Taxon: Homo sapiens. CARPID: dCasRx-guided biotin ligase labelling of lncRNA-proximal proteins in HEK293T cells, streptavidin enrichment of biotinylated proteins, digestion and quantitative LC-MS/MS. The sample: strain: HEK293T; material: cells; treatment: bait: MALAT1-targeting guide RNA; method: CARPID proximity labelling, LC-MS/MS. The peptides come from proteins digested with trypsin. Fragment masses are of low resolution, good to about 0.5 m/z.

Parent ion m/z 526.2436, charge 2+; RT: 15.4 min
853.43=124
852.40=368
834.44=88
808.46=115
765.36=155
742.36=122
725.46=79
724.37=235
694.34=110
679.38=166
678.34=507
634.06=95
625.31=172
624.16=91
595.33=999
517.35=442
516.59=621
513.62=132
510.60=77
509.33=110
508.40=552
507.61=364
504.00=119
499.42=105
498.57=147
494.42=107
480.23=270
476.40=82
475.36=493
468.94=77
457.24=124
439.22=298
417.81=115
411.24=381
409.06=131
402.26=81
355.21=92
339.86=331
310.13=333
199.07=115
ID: ENNVDAVHPG
How sure: confident
PTMs: none
Theoretical neutral mass: 1050.4730 Da
Precursor error: -0.4 ppm
Intensity explained: 30%
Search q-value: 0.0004
Species: Homo sapiens
Neutral mass: 1050.473 Da
Termini: one end was not made by the enzyme
Order not shown by the fragments: E1-N2, A6-V7, H8-G10
Interpreted peaks: 595.33: y6, 310.13: y3, 439.22: b4-18, 480.23: y5, 724.37: b7-18, 625.31: b6-18, 457.24: b4, 742.36: b7, 808.46: y8, 694.34: y7